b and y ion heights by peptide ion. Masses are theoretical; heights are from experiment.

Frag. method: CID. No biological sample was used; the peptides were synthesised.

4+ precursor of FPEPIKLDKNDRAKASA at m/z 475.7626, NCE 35
177.087 [2][y2] 201.791 [1][y6(3+)] 224.132 [1][y5(2+)] 240.133 [1][y7(3+)] 245.128 [20][b2]
248.124 [1][y3] 278.147 [2][y8(3+)] 302.182 [18][y6(2+)] 320.846 [4][y9(3+)] 359.188 [3][y10(3+)]
359.696 [3][y7(2+)] 374.171 [16][b3] 376.219 [2][y4] 394.889 [2][b10(3+)] 396.883 [62][y11(3+)]
413.247 [4][b7(2+)] 416.717 [8][y8(2+)] 433.231 [1][b11(3+)] 439.581 [559][y12(3+)] 447.256 [6][y5]
470.761 [1][b8(2+)] 471.224 [1][b4] 477.276 [1][y13(3+)] 480.765 [39][y9(2+)] 509.626 [325][y14(3+)]
538.278 [35][y10(2+)] 551.642 [7][b14(3+)] 552.641 [52][y15(3+)] 575.321 [11][b15(3+)] 584.308 [9][b5]
584.992 [999][y16(3+)] 594.820 [53][y11(2+)] 603.357 [4][y6] 604.332 [18][b16(3+)] 649.343 [13][b11(2+)]
658.868 [14][y12(2+)] 712.403 [10][b6] 715.410 [6][y13(2+)] 718.384 [1][y7] 727.394 [1][b12(2+)]
762.912 [1][b13(2+)] 763.936 [74][y14(2+)] 825.487 [1][b7] 828.457 [3][y15(2+)] 832.427 [3][y8]
862.478 [1][b15(2+)] 940.514 [1][b8] 960.522 [1][y9] 1068.609 [1][b9] 1075.549 [1][y10]
1182.652 [1][b10] 1188.633 [1][y11] 1297.679 [1][b11] 1316.728 [1][y12]

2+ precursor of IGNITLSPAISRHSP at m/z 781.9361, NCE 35
285.156 [75][b3] 340.162 [23][y3] 384.212 [3][y7(2+)] 398.240 [55][b4] 432.738 [8][y8(2+)]
476.254 [13][y9(2+)] 496.263 [37][y4] 499.287 [60][b5] 583.295 [299][y5] 583.320 [299][y11(2+)]
612.359 [90][b12(2+)] 612.372 [90][b6] 639.862 [57][y12(2+)] 680.888 [400][b13(2+)] 696.379 [131][y6]
696.883 [131][y13(2+)] 699.404 [93][b7] 724.404 [999][b14(2+)] 725.394 [722][y14(2+)] 767.416 [60][y7]
796.456 [7][b8] 864.469 [930][y8] 867.493 [31][b9] 951.501 [794][y9] 980.578 [62][b10]
1064.585 [295][y10] 1067.609 [12][b11] 1165.632 [376][y11] 1223.711 [62][b12] 1278.716 [12][y12]
1360.770 [57][b13] 1392.759 [2][y13] 1447.802 [5][b14] 1449.781 [1][y14]

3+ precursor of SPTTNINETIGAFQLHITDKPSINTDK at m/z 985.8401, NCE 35
286.140 [4][b3] 295.661 [2][y5(2+)] 339.177 [1][y6(2+)] 363.187 [17][y3] 387.187 [20][b4]
451.751 [11][y8(2+)] 477.230 [35][y4] 501.230 [59][b5] 509.264 [8][y9(2+)] 559.788 [29][y10(2+)]
590.314 [18][y5] 614.314 [183][b6] 616.330 [48][y11(2+)] 677.346 [34][y6] 684.859 [98][y12(2+)]
728.357 [41][b7] 741.402 [40][y13(2+)] 774.399 [239][y7] 805.431 [40][y14(2+)] 857.400 [106][b8]
878.965 [226][y15(2+)] 902.494 [487][y8] 914.484 [115][y16(2+)] 919.476 [215][b17(2+)] 942.994 [999][y17(2+)]
958.448 [60][b9] 970.000 [36][b18(2+)] 999.536 [225][y18(2+)] 1017.521 [60][y9] 1050.060 [639][y19(2+)]
1071.532 [85][b10] 1091.561 [86][b20(2+)] 1118.569 [220][y10] 1128.553 [24][b11] 1140.087 [22][b21(2+)]
1183.603 [24][b22(2+)] 1199.590 [47][b12] 1231.653 [136][y11] 1240.145 [22][b23(2+)] 1297.167 [27][b24(2+)]
1346.659 [20][b13] 1347.690 [33][b25(2+)] 1368.712 [134][y12] 1405.204 [77][b26(2+)] 1434.740 [7][y26(2+)]
1474.717 [13][b14] 1481.796 [26][y13] 1587.801 [19][b15] 1609.854 [6][y14] 1724.860 [5][b16]
1756.923 [9][y15] 1827.960 [1][y16] 1837.944 [6][b17] 1884.981 [13][y17] 1998.065 [5][y18]